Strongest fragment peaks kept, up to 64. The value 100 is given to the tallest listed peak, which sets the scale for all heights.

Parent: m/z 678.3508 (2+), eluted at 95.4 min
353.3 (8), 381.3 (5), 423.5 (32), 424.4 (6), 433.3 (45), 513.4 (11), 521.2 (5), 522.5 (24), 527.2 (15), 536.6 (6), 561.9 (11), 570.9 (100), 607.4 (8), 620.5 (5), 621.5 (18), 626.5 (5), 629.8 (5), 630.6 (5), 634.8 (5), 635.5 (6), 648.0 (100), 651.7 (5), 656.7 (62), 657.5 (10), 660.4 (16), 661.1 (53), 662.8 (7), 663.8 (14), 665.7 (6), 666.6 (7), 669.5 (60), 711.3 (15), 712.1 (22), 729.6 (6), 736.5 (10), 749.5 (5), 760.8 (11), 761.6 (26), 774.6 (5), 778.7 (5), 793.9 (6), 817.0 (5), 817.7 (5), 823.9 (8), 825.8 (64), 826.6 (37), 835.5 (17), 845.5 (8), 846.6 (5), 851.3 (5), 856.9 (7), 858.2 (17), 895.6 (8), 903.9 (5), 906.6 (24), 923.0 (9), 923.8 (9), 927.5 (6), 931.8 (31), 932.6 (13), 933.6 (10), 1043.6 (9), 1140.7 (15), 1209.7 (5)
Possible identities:
* (+43.01)-ATPHAVEALFEK	0.80
* none of these	0.20
Peaks accounted for: 570.9 is y10++, 669.5 is precursor-H2O++, 423.5 is y3+, 522.5 is y9++, 906.6 is y8+, 621.5 is y11++, 835.5 is y7+, 1140.7 is y10+, 561.9 is y10-H2O++, 513.4 is y9-H2O++, 736.5 is y6+, 1043.6 is y9+, 607.4 is y5+, 424.4 is y3+ isotope, 536.6 is y4+, 521.2 is b5+, 620.5 is b6+, 1209.7 is b11+, 749.5 is b7+

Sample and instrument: Sample source (organism): Bacillus subtilis subsp. subtilis str. 168. Sample details: strain: 168 trp+; material: cells; extract: Lys-C digest; method: LTQ Orbitrap Elite, CID. Precursors were fragmented using CID. The fragment scans are low resolution (about ±0.5 m/z).